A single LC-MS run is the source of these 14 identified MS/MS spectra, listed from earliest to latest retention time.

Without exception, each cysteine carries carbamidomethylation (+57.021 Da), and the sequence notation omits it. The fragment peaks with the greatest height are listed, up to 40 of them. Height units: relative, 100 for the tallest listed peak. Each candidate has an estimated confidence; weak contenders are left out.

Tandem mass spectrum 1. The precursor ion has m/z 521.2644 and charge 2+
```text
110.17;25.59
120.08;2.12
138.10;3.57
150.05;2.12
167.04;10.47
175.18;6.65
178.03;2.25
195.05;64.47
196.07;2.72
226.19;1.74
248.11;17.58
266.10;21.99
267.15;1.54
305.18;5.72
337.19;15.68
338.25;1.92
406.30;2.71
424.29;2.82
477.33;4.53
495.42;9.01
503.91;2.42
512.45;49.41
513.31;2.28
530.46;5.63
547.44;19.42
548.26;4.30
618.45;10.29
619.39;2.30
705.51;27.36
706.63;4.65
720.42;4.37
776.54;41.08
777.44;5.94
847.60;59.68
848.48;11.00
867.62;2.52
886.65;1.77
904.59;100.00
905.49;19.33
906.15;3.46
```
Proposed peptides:
* HGAASAPQFR	almost certain
Bonds covered: 8 of 9
From protein: Large ribosomal subunit protein uL4 (rplD, A9W4Q2)
Interpreted peaks:
```text
110.17;25.59 <n/a>
120.08;2.12 <immonium F>
138.10;3.57 <n/a>
150.05;2.12 <n/a>
167.04;10.47 <n/a>
175.18;6.65 <y1>
178.03;2.25 <n/a>
195.05;64.47 <b2>
196.07;2.72 <n/a>
226.19;1.74 <n/a>
248.11;17.58 <b3-H2O or b6²⁺>
266.10;21.99 <b3>
267.15;1.54 <n/a>
305.18;5.72 <y2-NH3>
337.19;15.68 <b4>
338.25;1.92 <n/a>
406.30;2.71 <b5-H2O>
424.29;2.82 <b5>
477.33;4.53 <b6-H2O>
495.42;9.01 <b6>
503.91;2.42 <n/a>
512.45;49.41 <prec-H2O²⁺>
513.31;2.28 <n/a>
530.46;5.63 <y4-NH3>
547.44;19.42 <y4>
548.26;4.30 <y4 M+1>
618.45;10.29 <y5>
619.39;2.30 <y5 M+1>
705.51;27.36 <y6>
706.63;4.65 <y6 M+1>
720.42;4.37 <b8>
776.54;41.08 <y7>
777.44;5.94 <y7 M+1>
847.60;59.68 <y8>
848.48;11.00 <y8 M+1>
867.62;2.52 <b9>
886.65;1.77 <y9-H2O>
904.59;100.00 <y9>
905.49;19.33 <y9 M+1>
906.15;3.46 <n/a>
```

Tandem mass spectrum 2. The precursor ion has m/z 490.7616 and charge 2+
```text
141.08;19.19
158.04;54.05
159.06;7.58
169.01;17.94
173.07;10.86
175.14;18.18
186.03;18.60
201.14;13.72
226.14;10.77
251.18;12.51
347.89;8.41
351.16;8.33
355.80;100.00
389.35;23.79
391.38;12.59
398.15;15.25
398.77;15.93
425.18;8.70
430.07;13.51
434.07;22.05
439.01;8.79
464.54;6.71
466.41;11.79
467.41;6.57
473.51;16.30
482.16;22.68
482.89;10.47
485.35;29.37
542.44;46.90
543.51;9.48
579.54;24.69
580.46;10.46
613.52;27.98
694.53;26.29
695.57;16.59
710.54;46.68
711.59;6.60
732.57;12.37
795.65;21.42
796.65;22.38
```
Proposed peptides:
* NATDLYKR	almost certain
Bonds covered: 6 of 7
From protein: DUF305 domain-containing protein (BK022_13360, A0A1S1P4R1)
Interpreted peaks:
```text
141.08;19.19 <n/a>
158.04;54.05 <a2>
159.06;7.58 <n/a>
169.01;17.94 <n/a>
173.07;10.86 <n/a>
175.14;18.18 <y1>
186.03;18.60 <b2>
201.14;13.72 <n/a>
226.14;10.77 <n/a>
251.18;12.51 <n/a>
347.89;8.41 <y5²⁺>
351.16;8.33 <n/a>
355.80;100.00 <n/a>
389.35;23.79 <n/a>
391.38;12.59 <n/a>
398.15;15.25 <n/a>
398.77;15.93 <n/a>
425.18;8.70 <n/a>
430.07;13.51 <n/a>
434.07;22.05 <y7²⁺>
439.01;8.79 <n/a>
464.54;6.71 <n/a>
466.41;11.79 <y3>
467.41;6.57 <n/a>
473.51;16.30 <n/a>
482.16;22.68 <prec-H2O²⁺>
482.89;10.47 <n/a>
485.35;29.37 <n/a>
542.44;46.90 <n/a>
543.51;9.48 <n/a>
579.54;24.69 <y4>
580.46;10.46 <y4 M+1>
613.52;27.98 <n/a>
694.53;26.29 <y5>
695.57;16.59 <n/a>
710.54;46.68 <n/a>
711.59;6.60 <n/a>
732.57;12.37 <n/a>
795.65;21.42 <y6>
796.65;22.38 <n/a>
```

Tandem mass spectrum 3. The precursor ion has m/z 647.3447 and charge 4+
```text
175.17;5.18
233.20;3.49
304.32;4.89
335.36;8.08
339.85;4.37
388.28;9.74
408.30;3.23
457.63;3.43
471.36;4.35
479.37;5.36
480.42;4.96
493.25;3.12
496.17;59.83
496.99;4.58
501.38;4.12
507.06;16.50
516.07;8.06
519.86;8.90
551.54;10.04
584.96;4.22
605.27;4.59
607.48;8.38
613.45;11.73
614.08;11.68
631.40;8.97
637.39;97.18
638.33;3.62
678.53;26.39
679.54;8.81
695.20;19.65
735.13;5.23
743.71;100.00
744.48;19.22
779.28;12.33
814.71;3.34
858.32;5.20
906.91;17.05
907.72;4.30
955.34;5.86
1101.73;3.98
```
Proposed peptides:
* KAPAPAAAPPSAAPYGTNPGEGRPGKR	almost certain
Bonds covered: 12 of 26
Interpreted peaks:
```text
175.17;5.18 <y1>
233.20;3.49 <b5²⁺>
304.32;4.89 <b7²⁺>
335.36;8.08 <n/a>
339.85;4.37 <b8²⁺>
388.28;9.74 <b9²⁺>
408.30;3.23 <n/a>
457.63;3.43 <n/a>
471.36;4.35 <n/a>
479.37;5.36 <n/a>
480.42;4.96 <n/a>
493.25;3.12 <n/a>
496.17;59.83 <y14³⁺>
496.99;4.58 <n/a>
501.38;4.12 <n/a>
507.06;16.50 <b12-H2O²⁺>
516.07;8.06 <b12²⁺>
519.86;8.90 <y15³⁺>
551.54;10.04 <b13²⁺>
584.96;4.22 <y11²⁺>
605.27;4.59 <n/a>
607.48;8.38 <b7>
613.45;11.73 <y5>
614.08;11.68 <n/a>
631.40;8.97 <y19-H2O³⁺ or y19-NH3³⁺>
637.39;97.18 <y19³⁺>
638.33;3.62 <n/a>
678.53;26.39 <b8>
679.54;8.81 <b8 M+1>
695.20;19.65 <y13²⁺>
735.13;5.23 <n/a>
743.71;100.00 <y14²⁺>
744.48;19.22 <n/a>
779.28;12.33 <y15²⁺>
814.71;3.34 <y16²⁺>
858.32;5.20 <y17²⁺>
906.91;17.05 <y18²⁺>
907.72;4.30 <n/a>
955.34;5.86 <y19²⁺>
1101.73;3.98 <b13>
```

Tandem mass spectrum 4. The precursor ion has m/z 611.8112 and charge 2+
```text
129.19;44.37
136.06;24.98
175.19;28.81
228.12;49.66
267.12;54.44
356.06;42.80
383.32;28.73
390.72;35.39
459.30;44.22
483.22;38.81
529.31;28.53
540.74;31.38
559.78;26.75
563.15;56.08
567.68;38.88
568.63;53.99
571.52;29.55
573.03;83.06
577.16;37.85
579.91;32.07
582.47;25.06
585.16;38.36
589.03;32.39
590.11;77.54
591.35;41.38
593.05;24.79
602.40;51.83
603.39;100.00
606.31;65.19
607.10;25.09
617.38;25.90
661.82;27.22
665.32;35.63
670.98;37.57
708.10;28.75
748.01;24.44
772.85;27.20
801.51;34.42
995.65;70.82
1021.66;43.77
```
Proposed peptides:
* AREFIYHMR	highly likely
Bonds covered: 4 of 8
From protein: Energy-dependent translational throttle protein EttA (ettA, A0A1S1P0Y7)
Interpreted peaks:
```text
129.19;44.37 <n/a>
136.06;24.98 <immonium Y>
175.19;28.81 <y1>
228.12;49.66 <b2>
267.12;54.44 <n/a>
356.06;42.80 <n/a>
383.32;28.73 <n/a>
390.72;35.39 <n/a>
459.30;44.22 <b7²⁺>
483.22;38.81 <n/a>
529.31;28.53 <n/a>
540.74;31.38 <n/a>
559.78;26.75 <n/a>
563.15;56.08 <n/a>
567.68;38.88 <n/a>
568.63;53.99 <n/a>
571.52;29.55 <n/a>
573.03;83.06 <n/a>
577.16;37.85 <n/a>
579.91;32.07 <n/a>
582.47;25.06 <n/a>
585.16;38.36 <n/a>
589.03;32.39 <n/a>
590.11;77.54 <n/a>
591.35;41.38 <n/a>
593.05;24.79 <n/a>
602.40;51.83 <n/a>
603.39;100.00 <n/a>
606.31;65.19 <y4>
607.10;25.09 <n/a>
617.38;25.90 <b5>
661.82;27.22 <n/a>
665.32;35.63 <n/a>
670.98;37.57 <n/a>
708.10;28.75 <n/a>
748.01;24.44 <n/a>
772.85;27.20 <n/a>
801.51;34.42 <n/a>
995.65;70.82 <y7>
1021.66;43.77 <n/a>
```

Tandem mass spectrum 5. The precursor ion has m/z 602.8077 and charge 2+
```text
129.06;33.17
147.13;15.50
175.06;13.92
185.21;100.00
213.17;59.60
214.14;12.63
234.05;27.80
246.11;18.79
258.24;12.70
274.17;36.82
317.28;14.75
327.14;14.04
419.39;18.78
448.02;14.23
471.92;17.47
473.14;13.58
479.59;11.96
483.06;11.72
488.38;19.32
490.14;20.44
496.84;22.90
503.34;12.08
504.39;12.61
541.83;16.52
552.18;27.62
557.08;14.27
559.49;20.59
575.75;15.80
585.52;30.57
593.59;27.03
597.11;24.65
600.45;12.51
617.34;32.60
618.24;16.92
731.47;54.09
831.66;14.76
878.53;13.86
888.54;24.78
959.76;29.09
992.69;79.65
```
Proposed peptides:
* LVNFNNEGAAR	almost certain
Bonds covered: 9 of 10
Interpreted peaks:
```text
129.06;33.17 <n/a>
147.13;15.50 <n/a>
175.06;13.92 <y1>
185.21;100.00 <a2>
213.17;59.60 <b2>
214.14;12.63 <n/a>
234.05;27.80 <n/a>
246.11;18.79 <y2>
258.24;12.70 <n/a>
274.17;36.82 <n/a>
317.28;14.75 <y3>
327.14;14.04 <b3>
419.39;18.78 <n/a>
448.02;14.23 <n/a>
471.92;17.47 <n/a>
473.14;13.58 <n/a>
479.59;11.96 <n/a>
483.06;11.72 <n/a>
488.38;19.32 <n/a>
490.14;20.44 <n/a>
496.84;22.90 <y9²⁺>
503.34;12.08 <y5>
504.39;12.61 <n/a>
541.83;16.52 <n/a>
552.18;27.62 <n/a>
557.08;14.27 <n/a>
559.49;20.59 <n/a>
575.75;15.80 <n/a>
585.52;30.57 <n/a>
593.59;27.03 <n/a>
597.11;24.65 <n/a>
600.45;12.51 <y6-NH3>
617.34;32.60 <y6>
618.24;16.92 <y6 M+1>
731.47;54.09 <y7>
831.66;14.76 <b7>
878.53;13.86 <y8>
888.54;24.78 <b8>
959.76;29.09 <b9>
992.69;79.65 <y9>
```

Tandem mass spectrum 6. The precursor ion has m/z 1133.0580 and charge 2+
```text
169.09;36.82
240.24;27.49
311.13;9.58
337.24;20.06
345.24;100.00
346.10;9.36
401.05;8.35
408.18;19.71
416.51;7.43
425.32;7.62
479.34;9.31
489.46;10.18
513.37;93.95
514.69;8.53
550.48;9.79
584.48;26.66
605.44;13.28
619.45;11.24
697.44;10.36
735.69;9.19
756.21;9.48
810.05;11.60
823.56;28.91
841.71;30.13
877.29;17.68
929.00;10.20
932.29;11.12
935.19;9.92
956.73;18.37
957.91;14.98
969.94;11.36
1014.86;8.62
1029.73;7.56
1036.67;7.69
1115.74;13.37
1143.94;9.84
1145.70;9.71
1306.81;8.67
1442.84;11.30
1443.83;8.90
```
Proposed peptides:
* RPGM[Oxidation]PSFSQQPAAAPAAAPAPAAS	highly likely
Bonds covered: 6 of 23
From protein: Small ribosomal subunit protein bS21 (rpsU, A0A2N9ALY4)
Interpreted peaks:
```text
169.09;36.82 <n/a>
240.24;27.49 <n/a>
311.13;9.58 <n/a>
337.24;20.06 <n/a>
345.24;100.00 <y4>
346.10;9.36 <n/a>
401.05;8.35 <n/a>
408.18;19.71 <n/a>
416.51;7.43 <y5>
425.32;7.62 <n/a>
479.34;9.31 <n/a>
489.46;10.18 <n/a>
513.37;93.95 <y6>
514.69;8.53 <n/a>
550.48;9.79 <n/a>
584.48;26.66 <y7>
605.44;13.28 <n/a>
619.45;11.24 <n/a>
697.44;10.36 <n/a>
735.69;9.19 <n/a>
756.21;9.48 <n/a>
810.05;11.60 <n/a>
823.56;28.91 <y10>
841.71;30.13 <b17²⁺>
877.29;17.68 <b18²⁺>
929.00;10.20 <n/a>
932.29;11.12 <n/a>
935.19;9.92 <n/a>
956.73;18.37 <n/a>
957.91;14.98 <n/a>
969.94;11.36 <n/a>
1014.86;8.62 <n/a>
1029.73;7.56 <n/a>
1036.67;7.69 <y13>
1115.74;13.37 <b10-NH3 or y14-H2O>
1143.94;9.84 <n/a>
1145.70;9.71 <n/a>
1306.81;8.67 <n/a>
1442.84;11.30 <b14>
1443.83;8.90 <b14 M+1>
```

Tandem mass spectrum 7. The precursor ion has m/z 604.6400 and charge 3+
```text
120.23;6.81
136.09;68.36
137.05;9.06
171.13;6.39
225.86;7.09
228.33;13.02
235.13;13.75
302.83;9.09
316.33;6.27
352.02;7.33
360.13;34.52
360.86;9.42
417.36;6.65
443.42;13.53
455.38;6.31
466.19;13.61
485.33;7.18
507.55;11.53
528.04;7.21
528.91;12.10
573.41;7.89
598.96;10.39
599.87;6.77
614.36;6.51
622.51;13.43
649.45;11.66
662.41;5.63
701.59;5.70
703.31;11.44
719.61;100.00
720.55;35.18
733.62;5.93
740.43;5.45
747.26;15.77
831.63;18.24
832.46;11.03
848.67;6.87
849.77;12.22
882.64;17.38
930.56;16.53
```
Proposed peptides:
* SKGAMEVQVYPGSSLMK	highly likely
Bonds covered: 5 of 16
From protein: C4-dicarboxylate ABC transporter (dctP, A0A1S1P477)
Interpreted peaks:
```text
120.23;6.81 <n/a>
136.09;68.36 <immonium Y>
137.05;9.06 <n/a>
171.13;6.39 <n/a>
225.86;7.09 <n/a>
228.33;13.02 <n/a>
235.13;13.75 <n/a>
302.83;9.09 <b6²⁺>
316.33;6.27 <a4>
352.02;7.33 <n/a>
360.13;34.52 <y7²⁺>
360.86;9.42 <n/a>
417.36;6.65 <n/a>
443.42;13.53 <n/a>
455.38;6.31 <n/a>
466.19;13.61 <b9²⁺>
485.33;7.18 <n/a>
507.55;11.53 <n/a>
528.04;7.21 <n/a>
528.91;12.10 <n/a>
573.41;7.89 <n/a>
598.96;10.39 <prec-H2O³⁺>
599.87;6.77 <n/a>
614.36;6.51 <n/a>
622.51;13.43 <y6>
649.45;11.66 <n/a>
662.41;5.63 <n/a>
701.59;5.70 <y7-H2O>
703.31;11.44 <b7 or b14-NH3²⁺>
719.61;100.00 <y7>
720.55;35.18 <y7 M+1>
733.62;5.93 <n/a>
740.43;5.45 <n/a>
747.26;15.77 <n/a>
831.63;18.24 <b8>
832.46;11.03 <b8 M+1>
848.67;6.87 <n/a>
849.77;12.22 <n/a>
882.64;17.38 <y8>
930.56;16.53 <b9>
```

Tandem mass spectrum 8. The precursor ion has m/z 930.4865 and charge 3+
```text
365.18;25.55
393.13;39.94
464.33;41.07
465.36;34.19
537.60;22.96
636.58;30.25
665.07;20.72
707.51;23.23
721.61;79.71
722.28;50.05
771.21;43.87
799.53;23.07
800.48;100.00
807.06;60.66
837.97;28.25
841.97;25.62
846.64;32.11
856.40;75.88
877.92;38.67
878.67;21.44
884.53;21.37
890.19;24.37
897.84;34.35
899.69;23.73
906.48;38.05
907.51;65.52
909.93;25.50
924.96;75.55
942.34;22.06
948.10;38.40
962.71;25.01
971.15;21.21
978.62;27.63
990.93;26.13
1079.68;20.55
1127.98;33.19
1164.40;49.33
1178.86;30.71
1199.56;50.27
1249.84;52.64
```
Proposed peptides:
* AALHAATEIGAQHGLVAVTAGNYGGNLGR	highly likely
Bonds covered: 11 of 28
From protein: Formylmethanofuran--tetrahydromethanopterin formyltransferase (ffsA, A0ABF7PFI7)
Interpreted peaks:
```text
365.18;25.55 <n/a>
393.13;39.94 <n/a>
464.33;41.07 <b5>
465.36;34.19 <n/a>
537.60;22.96 <n/a>
636.58;30.25 <b7 or b13²⁺>
665.07;20.72 <b14²⁺>
707.51;23.23 <n/a>
721.61;79.71 <b15²⁺>
722.28;50.05 <n/a>
771.21;43.87 <b16²⁺>
799.53;23.07 <n/a>
800.48;100.00 <n/a>
807.06;60.66 <n/a>
837.97;28.25 <n/a>
841.97;25.62 <n/a>
846.64;32.11 <n/a>
856.40;75.88 <b18²⁺>
877.92;38.67 <n/a>
878.67;21.44 <b9>
884.53;21.37 <n/a>
890.19;24.37 <n/a>
897.84;34.35 <n/a>
899.69;23.73 <n/a>
906.48;38.05 <b19²⁺>
907.51;65.52 <y9>
909.93;25.50 <n/a>
924.96;75.55 <prec-H2O³⁺>
942.34;22.06 <b20²⁺>
948.10;38.40 <n/a>
962.71;25.01 <n/a>
971.15;21.21 <n/a>
978.62;27.63 <y10>
990.93;26.13 <n/a>
1079.68;20.55 <y11>
1127.98;33.19 <y23²⁺>
1164.40;49.33 <n/a>
1178.86;30.71 <y12>
1199.56;50.27 <y25²⁺>
1249.84;52.64 <y13>
```

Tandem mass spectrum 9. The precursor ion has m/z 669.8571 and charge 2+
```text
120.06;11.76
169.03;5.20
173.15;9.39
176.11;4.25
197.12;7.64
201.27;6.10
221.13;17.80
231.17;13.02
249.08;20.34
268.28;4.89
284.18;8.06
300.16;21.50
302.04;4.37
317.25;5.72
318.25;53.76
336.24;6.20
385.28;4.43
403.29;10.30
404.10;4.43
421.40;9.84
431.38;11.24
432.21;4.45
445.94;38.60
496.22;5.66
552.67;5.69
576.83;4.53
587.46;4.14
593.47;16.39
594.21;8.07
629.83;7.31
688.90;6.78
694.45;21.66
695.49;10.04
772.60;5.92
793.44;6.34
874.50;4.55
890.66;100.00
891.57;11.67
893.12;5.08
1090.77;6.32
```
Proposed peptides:
* FTSLPVTPYSAR	almost certain
Bonds covered: 7 of 11
Interpreted peaks:
```text
120.06;11.76 <n/a>
169.03;5.20 <n/a>
173.15;9.39 <n/a>
176.11;4.25 <n/a>
197.12;7.64 <n/a>
201.27;6.10 <n/a>
221.13;17.80 <a2>
231.17;13.02 <b2-H2O>
249.08;20.34 <b2>
268.28;4.89 <n/a>
284.18;8.06 <n/a>
300.16;21.50 <n/a>
302.04;4.37 <n/a>
317.25;5.72 <n/a>
318.25;53.76 <b3-H2O>
336.24;6.20 <b3>
385.28;4.43 <n/a>
403.29;10.30 <n/a>
404.10;4.43 <n/a>
421.40;9.84 <a4>
431.38;11.24 <b4-H2O>
432.21;4.45 <b4-H2O M+1>
445.94;38.60 <y8²⁺>
496.22;5.66 <y4>
552.67;5.69 <n/a>
576.83;4.53 <n/a>
587.46;4.14 <y11-H2O²⁺>
593.47;16.39 <y5>
594.21;8.07 <n/a>
629.83;7.31 <n/a>
688.90;6.78 <n/a>
694.45;21.66 <y6>
695.49;10.04 <y6 M+1>
772.60;5.92 <n/a>
793.44;6.34 <y7>
874.50;4.55 <n/a>
890.66;100.00 <y8>
891.57;11.67 <y8 M+1>
893.12;5.08 <n/a>
1090.77;6.32 <y10>
```

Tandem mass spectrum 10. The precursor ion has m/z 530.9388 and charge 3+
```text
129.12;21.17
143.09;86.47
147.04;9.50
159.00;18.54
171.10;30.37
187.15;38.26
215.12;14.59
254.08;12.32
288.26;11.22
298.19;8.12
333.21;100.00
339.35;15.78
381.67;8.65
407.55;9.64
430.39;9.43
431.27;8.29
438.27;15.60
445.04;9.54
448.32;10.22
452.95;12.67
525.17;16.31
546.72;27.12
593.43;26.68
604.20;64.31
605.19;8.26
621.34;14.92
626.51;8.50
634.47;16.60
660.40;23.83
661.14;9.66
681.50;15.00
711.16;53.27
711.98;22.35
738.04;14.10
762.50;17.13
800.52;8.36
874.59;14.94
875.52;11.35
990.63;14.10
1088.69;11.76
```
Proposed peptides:
* GLTLDTDLKADDWK	almost certain
Bonds covered: 11 of 13
Interpreted peaks:
```text
129.12;21.17 <y1-H2O>
143.09;86.47 <a2>
147.04;9.50 <y1>
159.00;18.54 <immonium W>
171.10;30.37 <b2>
187.15;38.26 <n/a>
215.12;14.59 <n/a>
254.08;12.32 <n/a>
288.26;11.22 <n/a>
298.19;8.12 <n/a>
333.21;100.00 <y2>
339.35;15.78 <n/a>
381.67;8.65 <n/a>
407.55;9.64 <n/a>
430.39;9.43 <y3-H2O>
431.27;8.29 <n/a>
438.27;15.60 <y7²⁺>
445.04;9.54 <n/a>
448.32;10.22 <y3>
452.95;12.67 <n/a>
525.17;16.31 <prec-H2O³⁺>
546.72;27.12 <y9²⁺>
593.43;26.68 <n/a>
604.20;64.31 <y10²⁺>
605.19;8.26 <n/a>
621.34;14.92 <n/a>
626.51;8.50 <n/a>
634.47;16.60 <y5>
660.40;23.83 <y11²⁺>
661.14;9.66 <n/a>
681.50;15.00 <n/a>
711.16;53.27 <y12²⁺>
711.98;22.35 <n/a>
738.04;14.10 <n/a>
762.50;17.13 <y6>
800.52;8.36 <n/a>
874.59;14.94 <n/a>
875.52;11.35 <n/a>
990.63;14.10 <y8>
1088.69;11.76 <n/a>
```

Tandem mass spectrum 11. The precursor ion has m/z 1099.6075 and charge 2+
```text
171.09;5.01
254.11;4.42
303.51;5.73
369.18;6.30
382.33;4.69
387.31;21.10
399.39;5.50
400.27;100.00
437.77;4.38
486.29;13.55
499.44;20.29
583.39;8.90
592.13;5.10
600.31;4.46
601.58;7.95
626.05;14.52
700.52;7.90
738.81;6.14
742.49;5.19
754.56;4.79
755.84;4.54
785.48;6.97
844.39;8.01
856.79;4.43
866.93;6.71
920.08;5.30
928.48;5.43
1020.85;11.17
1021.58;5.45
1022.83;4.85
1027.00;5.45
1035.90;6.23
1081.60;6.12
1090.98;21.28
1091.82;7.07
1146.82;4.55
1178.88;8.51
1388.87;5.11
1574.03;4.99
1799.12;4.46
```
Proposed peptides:
* YRVGANYLQLPINAPQPGVK	highly likely
Bonds covered: 5 of 19
From protein: Catalase (katA, A0A1S1NVM4)
Interpreted peaks:
```text
171.09;5.01 <n/a>
254.11;4.42 <n/a>
303.51;5.73 <n/a>
369.18;6.30 <n/a>
382.33;4.69 <y4-H2O>
387.31;21.10 <n/a>
399.39;5.50 <n/a>
400.27;100.00 <y4>
437.77;4.38 <n/a>
486.29;13.55 <n/a>
499.44;20.29 <n/a>
583.39;8.90 <n/a>
592.13;5.10 <n/a>
600.31;4.46 <n/a>
601.58;7.95 <n/a>
626.05;14.52 <n/a>
700.52;7.90 <n/a>
738.81;6.14 <n/a>
742.49;5.19 <n/a>
754.56;4.79 <n/a>
755.84;4.54 <n/a>
785.48;6.97 <n/a>
844.39;8.01 <n/a>
856.79;4.43 <n/a>
866.93;6.71 <n/a>
920.08;5.30 <n/a>
928.48;5.43 <n/a>
1020.85;11.17 <y10>
1021.58;5.45 <n/a>
1022.83;4.85 <n/a>
1027.00;5.45 <b19²⁺>
1035.90;6.23 <n/a>
1081.60;6.12 <n/a>
1090.98;21.28 <prec-H2O²⁺>
1091.82;7.07 <n/a>
1146.82;4.55 <n/a>
1178.88;8.51 <b10>
1388.87;5.11 <b12>
1574.03;4.99 <b14>
1799.12;4.46 <b16>
```

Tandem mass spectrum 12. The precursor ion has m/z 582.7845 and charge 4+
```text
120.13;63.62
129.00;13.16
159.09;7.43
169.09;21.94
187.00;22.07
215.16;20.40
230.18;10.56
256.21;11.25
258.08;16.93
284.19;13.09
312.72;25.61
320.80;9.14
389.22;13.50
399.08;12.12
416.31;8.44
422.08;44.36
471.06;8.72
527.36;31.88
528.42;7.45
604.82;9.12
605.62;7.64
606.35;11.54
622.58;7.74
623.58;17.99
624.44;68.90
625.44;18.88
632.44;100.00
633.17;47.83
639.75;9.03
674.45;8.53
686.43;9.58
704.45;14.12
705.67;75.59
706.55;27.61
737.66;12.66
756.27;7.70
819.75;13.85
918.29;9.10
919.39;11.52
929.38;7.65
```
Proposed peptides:
* VDPCMSEVFPWDKIPAAHTK	almost certain
Bonds covered: 7 of 19
From protein: Alcohol dehydrogenase (adhA, Q49134)
Interpreted peaks:
```text
120.13;63.62 <immonium F>
129.00;13.16 <n/a>
159.09;7.43 <immonium W>
169.09;21.94 <n/a>
187.00;22.07 <n/a>
215.16;20.40 <b2>
230.18;10.56 <y2-H2O>
256.21;11.25 <n/a>
258.08;16.93 <n/a>
284.19;13.09 <a3>
312.72;25.61 <y6²⁺>
320.80;9.14 <n/a>
389.22;13.50 <n/a>
399.08;12.12 <n/a>
416.31;8.44 <n/a>
422.08;44.36 <y11³⁺>
471.06;8.72 <y12³⁺>
527.36;31.88 <y5>
528.42;7.45 <y5 M+1>
604.82;9.12 <n/a>
605.62;7.64 <n/a>
606.35;11.54 <y6-H2O>
622.58;7.74 <n/a>
623.58;17.99 <y11-H2O²⁺>
624.44;68.90 <y6>
625.44;18.88 <y6 M+1>
632.44;100.00 <y11²⁺>
633.17;47.83 <n/a>
639.75;9.03 <n/a>
674.45;8.53 <n/a>
686.43;9.58 <n/a>
704.45;14.12 <n/a>
705.67;75.59 <y18³⁺ or y12²⁺>
706.55;27.61 <n/a>
737.66;12.66 <y7>
756.27;7.70 <n/a>
819.75;13.85 <n/a>
918.29;9.10 <n/a>
919.39;11.52 <n/a>
929.38;7.65 <y16²⁺>
```

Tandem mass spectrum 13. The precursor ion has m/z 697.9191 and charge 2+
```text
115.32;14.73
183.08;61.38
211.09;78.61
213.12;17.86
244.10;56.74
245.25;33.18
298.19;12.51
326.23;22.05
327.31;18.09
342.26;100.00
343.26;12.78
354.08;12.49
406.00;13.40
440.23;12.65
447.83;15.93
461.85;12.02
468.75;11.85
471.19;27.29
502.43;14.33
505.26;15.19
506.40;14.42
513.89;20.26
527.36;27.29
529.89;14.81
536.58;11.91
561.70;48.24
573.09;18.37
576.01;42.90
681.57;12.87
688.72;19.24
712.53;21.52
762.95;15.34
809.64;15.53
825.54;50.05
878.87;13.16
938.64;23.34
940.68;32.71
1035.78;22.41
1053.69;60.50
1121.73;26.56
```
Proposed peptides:
* IPKEPFILDPLL	almost certain
Bonds covered: 6 of 11
From protein: Lipoprotein (KEC54_10150, A0A1P8QVV4)
Interpreted peaks:
```text
115.32;14.73 <n/a>
183.08;61.38 <a2>
211.09;78.61 <b2>
213.12;17.86 <n/a>
244.10;56.74 <n/a>
245.25;33.18 <y2>
298.19;12.51 <n/a>
326.23;22.05 <n/a>
327.31;18.09 <n/a>
342.26;100.00 <y3>
343.26;12.78 <n/a>
354.08;12.49 <n/a>
406.00;13.40 <n/a>
440.23;12.65 <n/a>
447.83;15.93 <n/a>
461.85;12.02 <n/a>
468.75;11.85 <n/a>
471.19;27.29 <n/a>
502.43;14.33 <n/a>
505.26;15.19 <n/a>
506.40;14.42 <n/a>
513.89;20.26 <n/a>
527.36;27.29 <b9²⁺>
529.89;14.81 <n/a>
536.58;11.91 <n/a>
561.70;48.24 <n/a>
573.09;18.37 <n/a>
576.01;42.90 <b10²⁺>
681.57;12.87 <n/a>
688.72;19.24 <n/a>
712.53;21.52 <b6>
762.95;15.34 <n/a>
809.64;15.53 <n/a>
825.54;50.05 <b7>
878.87;13.16 <n/a>
938.64;23.34 <b8>
940.68;32.71 <n/a>
1035.78;22.41 <n/a>
1053.69;60.50 <b9>
1121.73;26.56 <n/a>
```

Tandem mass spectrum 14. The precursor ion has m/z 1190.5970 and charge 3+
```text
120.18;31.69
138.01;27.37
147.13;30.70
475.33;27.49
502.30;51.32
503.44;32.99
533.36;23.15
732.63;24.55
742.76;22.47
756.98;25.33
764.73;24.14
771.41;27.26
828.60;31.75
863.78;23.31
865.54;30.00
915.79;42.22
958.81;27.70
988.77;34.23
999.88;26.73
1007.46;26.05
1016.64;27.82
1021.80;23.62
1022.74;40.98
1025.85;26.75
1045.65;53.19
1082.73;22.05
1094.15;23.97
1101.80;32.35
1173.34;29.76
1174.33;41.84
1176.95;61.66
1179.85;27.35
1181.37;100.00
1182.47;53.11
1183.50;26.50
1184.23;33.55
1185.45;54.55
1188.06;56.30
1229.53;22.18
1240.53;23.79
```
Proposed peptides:
* AGIIETTFKEECETDLFGEQAVLCGGLVELIK	highly likely
Bonds covered: 9 of 31
From protein: Ketol-acid reductoisomerase (NADP(+)) (ilvC, A9VZF3)
Interpreted peaks:
```text
120.18;31.69 <immonium F>
138.01;27.37 <n/a>
147.13;30.70 <y1>
475.33;27.49 <n/a>
502.30;51.32 <y4>
503.44;32.99 <n/a>
533.36;23.15 <n/a>
732.63;24.55 <n/a>
742.76;22.47 <n/a>
756.98;25.33 <n/a>
764.73;24.14 <n/a>
771.41;27.26 <y7>
828.60;31.75 <y8>
863.78;23.31 <n/a>
865.54;30.00 <n/a>
915.79;42.22 <n/a>
958.81;27.70 <n/a>
988.77;34.23 <y9>
999.88;26.73 <n/a>
1007.46;26.05 <n/a>
1016.64;27.82 <n/a>
1021.80;23.62 <b18²⁺>
1022.74;40.98 <n/a>
1025.85;26.75 <n/a>
1045.65;53.19 <n/a>
1082.73;22.05 <n/a>
1094.15;23.97 <n/a>
1101.80;32.35 <y10>
1173.34;29.76 <n/a>
1174.33;41.84 <n/a>
1176.95;61.66 <n/a>
1179.85;27.35 <n/a>
1181.37;100.00 <n/a>
1182.47;53.11 <n/a>
1183.50;26.50 <n/a>
1184.23;33.55 <n/a>
1185.45;54.55 <b21²⁺>
1188.06;56.30 <n/a>
1229.53;22.18 <n/a>
1240.53;23.79 <y22²⁺>
```

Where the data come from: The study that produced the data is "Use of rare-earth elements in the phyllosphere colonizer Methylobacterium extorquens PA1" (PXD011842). Sampled organism(s): Methylorubrum extorquens PA1. Digestion: trypsin. Fragmentation by HCD; spectra measured on Orbitrap Fusion. Low-resolution MS/MS; allow 0.5 m/z on fragment masses.